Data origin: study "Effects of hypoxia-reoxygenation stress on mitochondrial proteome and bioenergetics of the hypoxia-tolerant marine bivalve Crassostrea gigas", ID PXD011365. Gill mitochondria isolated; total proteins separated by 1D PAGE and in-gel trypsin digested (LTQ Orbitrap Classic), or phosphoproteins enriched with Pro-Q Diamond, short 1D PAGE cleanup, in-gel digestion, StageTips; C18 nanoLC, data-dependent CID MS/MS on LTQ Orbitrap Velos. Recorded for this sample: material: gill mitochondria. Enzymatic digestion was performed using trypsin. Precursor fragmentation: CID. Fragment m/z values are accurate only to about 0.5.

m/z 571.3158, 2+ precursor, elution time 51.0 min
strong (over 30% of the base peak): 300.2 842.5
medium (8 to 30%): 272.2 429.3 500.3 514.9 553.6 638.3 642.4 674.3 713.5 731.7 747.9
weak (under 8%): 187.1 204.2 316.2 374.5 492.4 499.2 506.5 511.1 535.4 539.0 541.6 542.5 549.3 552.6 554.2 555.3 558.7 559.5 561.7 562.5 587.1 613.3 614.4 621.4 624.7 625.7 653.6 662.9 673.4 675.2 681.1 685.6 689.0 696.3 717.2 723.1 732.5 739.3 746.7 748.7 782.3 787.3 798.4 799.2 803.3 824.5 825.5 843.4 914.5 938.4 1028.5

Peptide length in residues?
10 amino acid residues.

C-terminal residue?
The residue is lysine (K).

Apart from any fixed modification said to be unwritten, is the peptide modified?
No, none to report.

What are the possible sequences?
1) IWEAPEVIGK (firm)

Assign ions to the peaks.
y8 842.5; b2 300.2; y7 713.5; y6 642.4; y9^2+ 514.9; b4 500.3; b3 429.3; a2 272.2; b8 938.4; y2-NH3 187.1; y8-H2O 824.5; y8 iso1 843.4; y9 1028.5; y2 204.2

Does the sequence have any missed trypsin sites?
No.

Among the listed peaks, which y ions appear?
y2, y6, y7, y8 and y9.